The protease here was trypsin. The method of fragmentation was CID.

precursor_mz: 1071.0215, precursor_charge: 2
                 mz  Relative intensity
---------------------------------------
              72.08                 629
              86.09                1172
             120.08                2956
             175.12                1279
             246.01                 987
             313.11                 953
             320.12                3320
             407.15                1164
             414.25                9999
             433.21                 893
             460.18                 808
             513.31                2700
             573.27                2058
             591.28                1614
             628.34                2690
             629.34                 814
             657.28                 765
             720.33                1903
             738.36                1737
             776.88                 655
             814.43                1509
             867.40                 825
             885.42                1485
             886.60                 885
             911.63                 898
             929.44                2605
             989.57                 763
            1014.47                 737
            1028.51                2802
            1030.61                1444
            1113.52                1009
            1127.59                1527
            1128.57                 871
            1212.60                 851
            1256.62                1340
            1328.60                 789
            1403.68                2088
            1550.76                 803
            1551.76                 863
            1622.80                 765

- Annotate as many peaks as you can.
  72.08  imm(V)
86.09  imm(L/I)
120.08  imm(F)
175.12  y1
320.12  b3
414.25  y4
433.21  b4
513.31  y5
573.27  b6-18
591.28  b6
628.34  y6
720.33  b7-18
738.36  b7
814.43  y7
867.40  b8-18
885.42  b8
929.44  y8
1014.47  b9
1028.51  y9
1113.52  b10
1127.59  y10
1212.60  b11
1256.62  y11
1403.68  y12
1550.76  y13
1551.76  y13+i

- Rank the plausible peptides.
  #1 GDFISAFFEVVDWDVPAAR (prob. 99%)

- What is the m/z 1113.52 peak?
  m/z 1113.52 = b10; the first 10 residues (GDFISAFFEV), charge 1+.